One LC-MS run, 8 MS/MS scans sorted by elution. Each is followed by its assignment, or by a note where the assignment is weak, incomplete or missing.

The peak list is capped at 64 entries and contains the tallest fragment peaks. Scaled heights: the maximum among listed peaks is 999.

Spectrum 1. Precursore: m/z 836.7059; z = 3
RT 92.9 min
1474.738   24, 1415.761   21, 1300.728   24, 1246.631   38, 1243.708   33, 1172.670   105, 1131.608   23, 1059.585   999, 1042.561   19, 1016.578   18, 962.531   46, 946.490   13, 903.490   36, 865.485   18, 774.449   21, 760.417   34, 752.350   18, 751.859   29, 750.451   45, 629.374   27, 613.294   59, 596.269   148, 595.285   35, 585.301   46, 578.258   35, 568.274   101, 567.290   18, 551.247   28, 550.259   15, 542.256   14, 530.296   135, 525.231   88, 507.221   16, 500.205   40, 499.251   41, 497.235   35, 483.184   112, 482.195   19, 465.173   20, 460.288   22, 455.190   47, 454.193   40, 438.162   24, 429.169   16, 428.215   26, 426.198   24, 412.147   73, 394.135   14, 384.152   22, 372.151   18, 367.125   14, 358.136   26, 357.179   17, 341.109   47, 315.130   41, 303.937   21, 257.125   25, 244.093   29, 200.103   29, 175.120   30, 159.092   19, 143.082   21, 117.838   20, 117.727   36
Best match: NGETYN(+0.98)GHLVSC(+57.02)DNWMNINLR (low) or NGETYNGHLVSC(+57.02)DN(+0.98)WMNINLR (very low)
Interpreted peaks (best match):
1474.738   24 ?, 1415.761   21 ?, 1300.728   24 ?, 1246.631   38 ?, 1243.708   33 ?, 1172.670   105 ?, 1131.608   23 ?, 1059.585   999 ?, 1042.561   19 ?, 1016.578   18 ?, 962.531   46 ?, 946.490   13 y7, 903.490   36 ?, 865.485   18 ?, 774.449   21 ?, 760.417   34 y6, 752.350   18 y12-H2O 2+, 751.859   29 ?, 750.451   45 ?, 629.374   27 y5, 613.294   59 ?, 596.269   148 ?, 595.285   35 ?, 585.301   46 ?, 578.258   35 b11-H2O 2+, 568.274   101 ?, 567.290   18 ?, 551.247   28 ?, 550.259   15 ?, 542.256   14 ?, 530.296   135 ?, 525.231   88 ?, 507.221   16 ?, 500.205   40 ?, 499.251   41 ?, 497.235   35 ?, 483.184   112 ?, 482.195   19 ?, 465.173   20 ?, 460.288   22 ?, 455.190   47 ?, 454.193   40 ?, 438.162   24 ?, 429.169   16 ?, 428.215   26 ?, 426.198   24 ?, 412.147   73 ?, 394.135   14 ?, 384.152   22 b4-H2O, 372.151   18 ?, 367.125   14 ?, 358.136   26 ?, 357.179   17 ?, 341.109   47 ?, 315.130   41 ?, 303.937   21 ?, 257.125   25 ?, 244.093   29 ?, 200.103   29 ?, 175.120   30 y1, 159.092   19 immonium W, 143.082   21 ?, 117.838   20 ?, 117.727   36 ?

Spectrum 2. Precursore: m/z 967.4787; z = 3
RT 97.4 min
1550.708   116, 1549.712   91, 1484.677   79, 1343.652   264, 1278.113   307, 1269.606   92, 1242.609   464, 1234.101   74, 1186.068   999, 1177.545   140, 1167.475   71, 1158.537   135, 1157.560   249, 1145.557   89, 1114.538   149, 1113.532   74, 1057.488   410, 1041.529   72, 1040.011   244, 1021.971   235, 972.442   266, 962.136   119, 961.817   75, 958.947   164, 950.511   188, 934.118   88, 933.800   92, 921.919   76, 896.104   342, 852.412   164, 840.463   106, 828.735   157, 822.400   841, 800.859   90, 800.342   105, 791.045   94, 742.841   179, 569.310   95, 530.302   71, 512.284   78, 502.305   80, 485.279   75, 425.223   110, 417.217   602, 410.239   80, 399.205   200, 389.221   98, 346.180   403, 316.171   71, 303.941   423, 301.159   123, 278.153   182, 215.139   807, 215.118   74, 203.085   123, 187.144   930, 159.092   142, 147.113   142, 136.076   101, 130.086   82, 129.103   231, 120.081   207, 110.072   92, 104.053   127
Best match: TLMALGSLAVTKN(+0.98)DGNYRGDPNWFMK (high)
Theoretical neutral mass: 2899.3997 Da; Precursor mass error: +5.0 ppm; Explained intensity: 79%; Backbone bonds with an ion: 15 of 25; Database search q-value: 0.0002
Interpreted peaks:
1550.708   116 ?, 1549.712   91 ?, 1484.677   79 y12, 1343.652   264 y24 2+, 1278.113   307 y23 2+, 1269.606   92 y23-NH3 2+, 1242.609   464 y22 2+, 1234.101   74 y22-NH3 2+, 1186.068   999 y21 2+, 1177.545   140 y21-NH3 2+, 1167.475   71 ?, 1158.537   135 ?, 1157.560   249 y20 2+, 1145.557   89 b22 2+, 1114.538   149 ?, 1113.532   74 ?, 1057.488   410 y18 2+, 1041.529   72 ?, 1040.011   244 b20 2+, 1021.971   235 y17 2+, 972.442   266 y16 2+, 962.136   119 ?, 961.817   75 ?, 958.947   164 ?, 950.511   188 ?, 934.118   88 ?, 933.800   92 ?, 921.919   76 y15 2+, 896.104   342 y24 3+, 852.412   164 y23 3+, 840.463   106 b9-H2O, 828.735   157 ?, 822.400   841 y6, 800.859   90 ?, 800.342   105 ?, 791.045   94 ?, 742.841   179 y12 2+, 569.310   95 b6-H2O, 530.302   71 b5, 512.284   78 b5-H2O, 502.305   80 a5, 485.279   75 ?, 425.223   110 y3, 417.217   602 b4, 410.239   80 ?, 399.205   200 b4-H2O, 389.221   98 a4, 346.180   403 b3, 316.171   71 internal LMA, 303.941   423 ?, 301.159   123 ?, 278.153   182 y2, 215.139   807 b2, 215.118   74 ?, 203.085   123 internal MA, 187.144   930 a2, 159.092   142 immonium W, 147.113   142 y1, 136.076   101 immonium Y, 130.086   82 y1-NH3, 129.103   231 y1-H2O, 120.081   207 immonium F, 110.072   92 ?, 104.053   127 immonium M

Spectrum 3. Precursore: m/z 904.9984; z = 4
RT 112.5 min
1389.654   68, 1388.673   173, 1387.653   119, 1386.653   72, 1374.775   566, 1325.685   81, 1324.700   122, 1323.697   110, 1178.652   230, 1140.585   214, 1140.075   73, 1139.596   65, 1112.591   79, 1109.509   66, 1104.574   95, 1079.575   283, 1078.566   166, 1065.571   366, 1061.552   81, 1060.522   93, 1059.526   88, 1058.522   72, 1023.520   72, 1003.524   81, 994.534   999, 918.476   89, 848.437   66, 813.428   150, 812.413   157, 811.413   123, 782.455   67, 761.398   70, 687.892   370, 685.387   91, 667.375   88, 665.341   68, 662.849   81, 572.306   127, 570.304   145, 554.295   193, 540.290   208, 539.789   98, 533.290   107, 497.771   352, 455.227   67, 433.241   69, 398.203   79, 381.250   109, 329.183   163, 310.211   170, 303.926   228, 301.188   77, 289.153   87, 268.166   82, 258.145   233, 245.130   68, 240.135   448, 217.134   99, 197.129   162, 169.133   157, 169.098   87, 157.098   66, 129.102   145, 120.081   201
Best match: GSLASGVLLQALDLRDPQFSATPVLAPDVIHAQSK via the M+2 peak (fairly high)
Theoretical neutral mass: 3613.9468 Da; Explained intensity: 61%; Backbone bonds with an ion: 11 of 34; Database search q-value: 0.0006
Interpreted peaks:
1389.654   68 ?, 1388.673   173 ?, 1387.653   119 ?, 1386.653   72 ?, 1374.775   566 y13, 1325.685   81 ?, 1324.700   122 ?, 1323.697   110 ?, 1178.652   230 y11, 1140.585   214 ?, 1140.075   73 ?, 1139.596   65 ?, 1112.591   79 b22-NH3 2+, 1109.509   66 ?, 1104.574   95 ?, 1079.575   283 ?, 1078.566   166 ?, 1065.571   366 y10, 1061.552   81 ?, 1060.522   93 ?, 1059.526   88 ?, 1058.522   72 ?, 1023.520   72 ?, 1003.524   81 ?, 994.534   999 y9, 918.476   89 ?, 848.437   66 ?, 813.428   150 ?, 812.413   157 ?, 811.413   123 ?, 782.455   67 y7, 761.398   70 ?, 687.892   370 y13 2+, 685.387   91 b8, 667.375   88 b8-H2O, 665.341   68 ?, 662.849   81 ?, 572.306   127 b7, 570.304   145 y5, 554.295   193 b7-H2O, 540.290   208 ?, 539.789   98 ?, 533.290   107 y10 2+, 497.771   352 y9 2+, 455.227   67 b6-H2O, 433.241   69 y4, 398.203   79 b5-H2O, 381.250   109 internal PVLA, 329.183   163 b4, 310.211   170 internal PVL, 303.926   228 ?, 301.188   77 a4, 289.153   87 ?, 268.166   82 ?, 258.145   233 b3, 245.130   68 ?, 240.135   448 b3-H2O, 217.134   99 ?, 197.129   162 internal PV, 169.133   157 internal PV-CO, 169.098   87 internal AP, 157.098   66 internal GV, 129.102   145 y1-H2O, 120.081   201 immonium F

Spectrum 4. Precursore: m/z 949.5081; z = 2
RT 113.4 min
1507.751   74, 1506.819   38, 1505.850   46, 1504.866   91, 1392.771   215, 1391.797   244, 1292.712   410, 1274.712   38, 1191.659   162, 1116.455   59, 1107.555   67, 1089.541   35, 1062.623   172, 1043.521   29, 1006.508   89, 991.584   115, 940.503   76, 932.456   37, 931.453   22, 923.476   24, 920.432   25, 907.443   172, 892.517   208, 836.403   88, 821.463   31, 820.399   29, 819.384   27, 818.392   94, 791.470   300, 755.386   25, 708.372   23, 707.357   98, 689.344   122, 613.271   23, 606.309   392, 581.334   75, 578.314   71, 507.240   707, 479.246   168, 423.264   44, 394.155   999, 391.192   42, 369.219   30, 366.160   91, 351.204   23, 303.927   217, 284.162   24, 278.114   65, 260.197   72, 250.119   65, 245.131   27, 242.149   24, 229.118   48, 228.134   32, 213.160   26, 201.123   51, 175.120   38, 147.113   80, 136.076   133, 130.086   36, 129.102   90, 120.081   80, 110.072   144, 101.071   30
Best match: C(+39.99)LHIVTEAVTPLGTYLK (medium)
Interpreted peaks:
1507.751   74 ?, 1506.819   38 ?, 1505.850   46 ?, 1504.866   91 y14, 1392.771   215 ?, 1391.797   244 y13, 1292.712   410 y12, 1274.712   38 y12-H2O, 1191.659   162 y11, 1116.455   59 ?, 1107.555   67 b10, 1089.541   35 b10-H2O, 1062.623   172 y10, 1043.521   29 ?, 1006.508   89 b9, 991.584   115 y9, 940.503   76 precursor-H2O 2+, 932.456   37 ?, 931.453   22 ?, 923.476   24 ?, 920.432   25 ?, 907.443   172 b8, 892.517   208 y8, 836.403   88 b7, 821.463   31 y15 2+, 820.399   29 ?, 819.384   27 ?, 818.392   94 b7-H2O, 791.470   300 y7, 755.386   25 ?, 708.372   23 ?, 707.357   98 b6, 689.344   122 b6-H2O, 613.271   23 ?, 606.309   392 b5, 581.334   75 y5, 578.314   71 a5, 507.240   707 b4, 479.246   168 a4, 423.264   44 y3, 394.155   999 b3, 391.192   42 ?, 369.219   30 ?, 366.160   91 a3, 351.204   23 ?, 303.927   217 ?, 284.162   24 ?, 278.114   65 ?, 260.197   72 y2, 250.119   65 ?, 245.131   27 ?, 242.149   24 ?, 229.118   48 ?, 228.134   32 ?, 213.160   26 internal IV, 201.123   51 internal VT, 175.120   38 ?, 147.113   80 y1, 136.076   133 immonium Y, 130.086   36 y1-NH3, 129.102   90 y1-H2O, 120.081   80 ?, 110.072   144 immonium H, 101.071   30 ?

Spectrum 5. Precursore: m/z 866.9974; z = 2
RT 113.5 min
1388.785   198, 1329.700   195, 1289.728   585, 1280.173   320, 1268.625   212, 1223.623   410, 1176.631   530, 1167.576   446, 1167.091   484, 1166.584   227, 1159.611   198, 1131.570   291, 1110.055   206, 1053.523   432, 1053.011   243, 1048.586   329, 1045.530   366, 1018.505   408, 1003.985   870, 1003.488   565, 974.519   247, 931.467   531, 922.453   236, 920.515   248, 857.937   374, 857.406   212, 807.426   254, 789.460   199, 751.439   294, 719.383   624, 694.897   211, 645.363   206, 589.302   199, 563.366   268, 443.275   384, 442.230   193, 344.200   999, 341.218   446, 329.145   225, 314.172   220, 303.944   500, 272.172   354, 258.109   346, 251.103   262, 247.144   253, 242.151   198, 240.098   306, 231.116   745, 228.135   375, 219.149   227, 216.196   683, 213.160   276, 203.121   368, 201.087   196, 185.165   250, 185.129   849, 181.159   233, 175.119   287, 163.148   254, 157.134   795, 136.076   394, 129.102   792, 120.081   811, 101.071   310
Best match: MVLVLQQLEDKFLR via the M+1 peak (high)
Theoretical neutral mass: 1730.9753 Da; Explained intensity: 32%; Backbone bonds with an ion: 9 of 13; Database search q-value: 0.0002
Interpreted peaks:
1388.785   198 y11, 1329.700   195 ?, 1289.728   585 y10, 1280.173   320 ?, 1268.625   212 ?, 1223.623   410 ?, 1176.631   530 y9, 1167.576   446 ?, 1167.091   484 ?, 1166.584   227 ?, 1159.611   198 y9-NH3, 1131.570   291 ?, 1110.055   206 ?, 1053.523   432 ?, 1053.011   243 ?, 1048.586   329 y8, 1045.530   366 ?, 1018.505   408 ?, 1003.985   870 ?, 1003.488   565 ?, 974.519   247 ?, 931.467   531 ?, 922.453   236 ?, 920.515   248 y7, 857.937   374 ?, 857.406   212 ?, 807.426   254 y6, 789.460   199 ?, 751.439   294 y12 2+, 719.383   624 ?, 694.897   211 y11 2+, 645.363   206 y10 2+, 589.302   199 ?, 563.366   268 y4, 443.275   384 b4, 442.230   193 ?, 344.200   999 b3, 341.218   446 internal VLQ, 329.145   225 ?, 314.172   220 ?, 303.944   500 ?, 272.172   354 ?, 258.109   346 ?, 251.103   262 ?, 247.144   253 ?, 242.151   198 ?, 240.098   306 ?, 231.116   745 b2, 228.135   375 ?, 219.149   227 ?, 216.196   683 ?, 213.160   276 ?, 203.121   368 a2, 201.087   196 ?, 185.165   250 ?, 185.129   849 ?, 181.159   233 ?, 175.119   287 y1, 163.148   254 ?, 157.134   795 ?, 136.076   394 ?, 129.102   792 ?, 120.081   811 immonium F, 101.071   310 immonium Q

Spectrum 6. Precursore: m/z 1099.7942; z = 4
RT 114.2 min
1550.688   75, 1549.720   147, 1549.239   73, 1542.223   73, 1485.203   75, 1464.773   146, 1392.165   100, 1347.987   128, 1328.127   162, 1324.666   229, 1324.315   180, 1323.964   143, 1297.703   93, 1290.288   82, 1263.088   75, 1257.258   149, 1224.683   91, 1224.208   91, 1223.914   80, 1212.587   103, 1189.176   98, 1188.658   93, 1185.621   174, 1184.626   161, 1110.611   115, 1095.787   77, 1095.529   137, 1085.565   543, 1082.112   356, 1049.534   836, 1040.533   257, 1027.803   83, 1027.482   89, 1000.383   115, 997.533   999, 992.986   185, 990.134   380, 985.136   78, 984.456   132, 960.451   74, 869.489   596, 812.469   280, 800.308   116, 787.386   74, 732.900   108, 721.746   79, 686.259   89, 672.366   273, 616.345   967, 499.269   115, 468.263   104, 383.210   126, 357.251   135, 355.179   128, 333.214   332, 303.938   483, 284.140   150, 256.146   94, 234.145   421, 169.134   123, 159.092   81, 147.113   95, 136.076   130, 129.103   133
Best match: KPYNPILGEIFQC(+57.02)HWTLPNDTEENAELVSEGPVPWVSK via the M+2 peak (very low) or KPYNPILGEIFQC(+57.02)HWTLPNDTEEN(+0.98)AELVSEGPVPWVSK via the M+1 peak (very low) or KPYNPILGEIFQC(+57.02)HWTLPN(+0.98)DTEENAELVSEGPVPWVSK via the M+1 peak (very low)
Interpreted peaks (best match):
1550.688   75 ?, 1549.720   147 ?, 1549.239   73 b26 2+, 1542.223   73 ?, 1485.203   75 ?, 1464.773   146 ?, 1392.165   100 b23 2+, 1347.987   128 ?, 1328.127   162 ?, 1324.666   229 ?, 1324.315   180 ?, 1323.964   143 ?, 1297.703   93 y12, 1290.288   82 ?, 1263.088   75 ?, 1257.258   149 ?, 1224.683   91 ?, 1224.208   91 ?, 1223.914   80 ?, 1212.587   103 b20 2+, 1189.176   98 ?, 1188.658   93 ?, 1185.621   174 y11 13C, 1184.626   161 y11, 1110.611   115 ?, 1095.787   77 ?, 1095.529   137 ?, 1085.565   543 y10, 1082.112   356 ?, 1049.534   836 b17 2+, 1040.533   257 b17-H2O 2+, 1027.803   83 ?, 1027.482   89 ?, 1000.383   115 ?, 997.533   999 ?, 992.986   185 b16 2+, 990.134   380 b25 3+, 985.136   78 ?, 984.456   132 ?, 960.451   74 ?, 869.489   596 y8, 812.469   280 y7, 800.308   116 ?, 787.386   74 ?, 732.900   108 ?, 721.746   79 ?, 686.259   89 internal PNDTEE, 672.366   273 ?, 616.345   967 y5, 499.269   115 ?, 468.263   104 ?, 383.210   126 internal VPW, 357.251   135 ?, 355.179   128 ?, 333.214   332 y3, 303.938   483 ?, 284.140   150 internal PW, 256.146   94 internal PW-CO, 234.145   421 y2, 169.134   123 ?, 159.092   81 immonium W, 147.113   95 y1, 136.076   130 immonium Y, 129.103   133 y1-H2O

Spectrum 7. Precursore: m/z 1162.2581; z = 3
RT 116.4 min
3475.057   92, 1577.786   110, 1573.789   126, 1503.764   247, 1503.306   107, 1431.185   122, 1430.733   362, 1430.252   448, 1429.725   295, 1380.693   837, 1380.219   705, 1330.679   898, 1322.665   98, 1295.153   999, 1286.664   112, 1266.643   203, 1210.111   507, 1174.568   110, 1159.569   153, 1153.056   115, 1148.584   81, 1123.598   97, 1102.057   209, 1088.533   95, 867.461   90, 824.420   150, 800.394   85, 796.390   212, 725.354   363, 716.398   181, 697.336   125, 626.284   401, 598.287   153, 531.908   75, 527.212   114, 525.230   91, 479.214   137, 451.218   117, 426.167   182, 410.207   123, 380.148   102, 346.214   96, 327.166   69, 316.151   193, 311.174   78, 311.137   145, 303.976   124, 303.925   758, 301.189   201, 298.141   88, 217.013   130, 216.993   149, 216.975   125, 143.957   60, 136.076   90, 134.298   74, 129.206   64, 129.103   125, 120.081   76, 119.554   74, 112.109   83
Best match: VTDYFVVAGLTDTSTLLDQEINRTDTNSIGPK via the M+1 peak (fairly high)
Theoretical neutral mass: 3482.7417 Da; Explained intensity: 57%; Backbone bonds with an ion: 12 of 31; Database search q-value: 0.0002
Interpreted peaks:
3475.057   92 ?, 1577.786   110 ?, 1573.789   126 ?, 1503.764   247 ?, 1503.306   107 ?, 1431.185   122 ?, 1430.733   362 ?, 1430.252   448 ?, 1429.725   295 y27 2+, 1380.693   837 ?, 1380.219   705 y26 2+, 1330.679   898 y25 2+, 1322.665   98 ?, 1295.153   999 y24 2+, 1286.664   112 y24-NH3 2+, 1266.643   203 y23 2+, 1210.111   507 y22 2+, 1174.568   110 ?, 1159.569   153 y21 2+, 1153.056   115 ?, 1148.584   81 b11-H2O, 1123.598   97 ?, 1102.057   209 y20 2+, 1088.533   95 ?, 867.461   90 ?, 824.420   150 b7, 800.394   85 ?, 796.390   212 ?, 725.354   363 b6, 716.398   181 y7, 697.336   125 ?, 626.284   401 b5, 598.287   153 a5, 531.908   75 ?, 527.212   114 internal TDYF, 525.230   91 ?, 479.214   137 b4, 451.218   117 a4, 426.167   182 internal DYF, 410.207   123 internal YFV, 380.148   102 internal TDY, 346.214   96 internal FVV, 327.166   69 ?, 316.151   193 b3, 311.174   78 ?, 311.137   145 internal YF, 303.976   124 ?, 303.925   758 ?, 301.189   201 y3, 298.141   88 b3-H2O, 217.013   130 ?, 216.993   149 ?, 216.975   125 ?, 143.957   60 ?, 136.076   90 immonium Y, 134.298   74 ?, 129.206   64 ?, 129.103   125 y1-H2O, 120.081   76 immonium F, 119.554   74 ?, 112.109   83 ?

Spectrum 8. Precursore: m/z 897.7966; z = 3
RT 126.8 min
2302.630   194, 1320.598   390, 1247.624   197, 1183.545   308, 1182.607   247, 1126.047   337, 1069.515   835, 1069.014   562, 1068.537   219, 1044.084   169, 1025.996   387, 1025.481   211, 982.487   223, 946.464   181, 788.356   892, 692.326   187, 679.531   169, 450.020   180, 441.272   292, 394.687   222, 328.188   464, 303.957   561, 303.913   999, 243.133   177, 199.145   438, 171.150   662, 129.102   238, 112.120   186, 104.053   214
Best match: VVELLSSALMDLVHGVYQENSASTK via the M+1 peak (fairly high)
Theoretical neutral mass: 2689.3633 Da; Explained intensity: 46%; Backbone bonds with an ion: 8 of 24; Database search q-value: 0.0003
Interpreted peaks:
2302.630   194 ?, 1320.598   390 y12, 1247.624   197 ?, 1183.545   308 y11, 1182.607   247 ?, 1126.047   337 ?, 1069.515   835 y20 2+ 13C, 1069.014   562 y20 2+, 1068.537   219 ?, 1044.084   169 ?, 1025.996   387 ?, 1025.481   211 y19 2+, 982.487   223 ?, 946.464   181 y17 2+, 788.356   892 ?, 692.326   187 ?, 679.531   169 ?, 450.020   180 ?, 441.272   292 b4, 394.687   222 ?, 328.188   464 b3, 303.957   561 ?, 303.913   999 ?, 243.133   177 ?, 199.145   438 b2, 171.150   662 a2, 129.102   238 y1-H2O, 112.120   186 ?, 104.053   214 immonium M

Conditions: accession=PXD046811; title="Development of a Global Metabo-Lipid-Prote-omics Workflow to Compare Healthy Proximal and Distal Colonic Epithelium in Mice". Biological source: Mus musculus. The proteins had been digested by trypsin. Note that the data were acquired on Q Exactive HF-X with HCD fragmentation.